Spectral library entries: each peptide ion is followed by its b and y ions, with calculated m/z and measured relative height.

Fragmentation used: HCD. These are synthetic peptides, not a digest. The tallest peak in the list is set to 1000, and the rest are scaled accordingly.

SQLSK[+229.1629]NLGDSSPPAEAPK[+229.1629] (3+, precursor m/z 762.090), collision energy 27
216.098 = 28 (b2)
376.276 = 28 (y1)
421.253 = 56 (y6(2+))
469.779 = 1000 (y7(2+))
473.328 = 194 (y2)
513.295 = 14 (y8(2+))
544.366 = 83 (y3)
586.827 = 14 (b9(2+))
673.408 = 56 (y4)
673.859 = 28 (b11(2+))
722.386 = 14 (b12(2+))
744.445 = 28 (y5)
773.472 = 14 (b5)
841.498 = 153 (y6)
938.551 = 139 (y7)
978.544 = 14 (y15(2+))
1000.599 = 14 (b7)
1172.647 = 14 (b9)
1259.679 = 14 (b10)
1346.711 = 125 (b11)

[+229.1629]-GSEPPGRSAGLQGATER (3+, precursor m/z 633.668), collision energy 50
175.119 = 780 (y1)
287.192 = 170 (b1)
304.162 = 70 (y2)
374.224 = 400 (b2)
405.209 = 40 (y3)
455.751 = 40 (b7(2+))
503.266 = 1000 (b3)
533.268 = 170 (y5)
534.785 = 10 (b9(2+))
563.296 = 180 (b10(2+))
600.319 = 190 (b4)
619.838 = 60 (b11(2+))
650.342 = 40 (y13(2+))
661.326 = 120 (y6)
683.867 = 40 (b12(2+))
698.868 = 70 (y14(2+))
712.378 = 50 (b13(2+))
754.393 = 80 (b6)
774.410 = 30 (y7)
831.432 = 140 (y8)
902.469 = 100 (y9)
989.501 = 150 (y10)
1125.585 = 30 (b10)

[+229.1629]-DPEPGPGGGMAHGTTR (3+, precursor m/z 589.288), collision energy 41
175.119 = 130 (y1)
276.167 = 30 (y2)
286.151 = 140 (y5(2+))
321.670 = 30 (y6(2+))
345.197 = 500 (b1)
377.214 = 30 (y3)
387.190 = 20 (y7(2+))
415.701 = 10 (y8(2+))
434.236 = 270 (y4)
442.250 = 200 (b2)
444.211 = 40 (y9(2+))
472.722 = 70 (y10(2+))
521.248 = 140 (y11(2+))
549.759 = 50 (y12(2+))
571.295 = 1000 (y5)
598.285 = 30 (y13(2+))
642.332 = 180 (y6)
668.345 = 50 (b4)
725.367 = 370 (b5)
773.372 = 60 (y7)
830.394 = 80 (y8)
887.415 = 130 (y9)
944.437 = 230 (y10)
993.484 = 40 (b9)
1041.489 = 90 (y11)
1098.511 = 90 (y12)
1124.524 = 20 (b10)
1195.564 = 20 (y13)

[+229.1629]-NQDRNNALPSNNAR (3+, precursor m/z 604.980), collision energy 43
175.119 = 620 (y1)
246.156 = 80 (y2)
329.667 = 80 (y6(2+))
344.213 = 110 (b1)
360.199 = 50 (y3)
372.204 = 120 (b4(2+))
429.225 = 50 (b5(2+))
472.272 = 170 (b2)
474.242 = 70 (y4)
486.246 = 330 (b6(2+))
521.765 = 480 (b7(2+))
561.274 = 190 (y5)
578.307 = 500 (b8(2+))
587.299 = 320 (b3)
613.821 = 230 (y11(2+))
626.833 = 40 (b9(2+))
658.327 = 1000 (y6)
670.349 = 100 (b10(2+))
671.335 = 40 (y12(2+))
727.371 = 200 (b11(2+))
735.364 = 20 (y13(2+))
743.400 = 30 (b4)
771.411 = 150 (y7)
784.392 = 90 (b12(2+))
819.911 = 80 (b13(2+))
842.448 = 100 (y8)
956.491 = 70 (y9)
971.486 = 40 (b6)
1042.523 = 30 (b7)
1070.534 = 70 (y10)
1155.607 = 50 (b8)

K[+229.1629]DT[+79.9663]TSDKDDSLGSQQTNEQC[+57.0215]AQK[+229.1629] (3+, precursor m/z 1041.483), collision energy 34
376.276 = 1000 (y1)
504.334 = 550 (y2)
575.371 = 610 (y3)
658.284 = 590 (b9(2+))
735.402 = 820 (y4)
786.853 = 100 (b12(2+))
863.461 = 540 (y5)
958.428 = 110 (b15(2+))
992.503 = 490 (y6)
1106.546 = 400 (y7)
1130.494 = 90 (b18(2+))
1207.594 = 430 (y8)
1335.652 = 210 (y9)
1607.765 = 120 (y12)
1807.881 = 100 (y14)

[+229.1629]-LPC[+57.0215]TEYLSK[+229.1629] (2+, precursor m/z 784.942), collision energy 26
343.254 = 1000 (b1)
376.276 = 70 (y1)
440.307 = 20 (b2)
463.308 = 110 (y2)
576.392 = 70 (y3)
600.338 = 20 (b3)
613.818 = 310 (y8(2+))
701.385 = 20 (b4)
739.455 = 140 (y4)
830.428 = 80 (b5)
868.498 = 40 (y5)
969.545 = 50 (y6)
993.491 = 40 (b6)
1106.575 = 50 (b7)
1129.576 = 30 (y7)
1193.607 = 30 (b8)
1226.629 = 960 (y8)

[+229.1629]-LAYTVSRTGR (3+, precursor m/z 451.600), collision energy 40
175.119 = 690 (y1)
232.140 = 130 (y2)
288.664 = 50 (y5(2+))
333.188 = 230 (y3)
338.198 = 60 (y6(2+))
343.254 = 420 (b1)
388.722 = 50 (y7(2+))
414.291 = 1000 (b2)
470.254 = 70 (y8(2+))
505.773 = 200 (y9(2+))
576.321 = 100 (y5)
577.355 = 680 (b3)
589.840 = 60 (b9(2+))
675.390 = 50 (y6)
678.402 = 270 (b4)
776.437 = 60 (y7)
777.471 = 30 (b5)
939.501 = 50 (y8)
1010.538 = 40 (y9)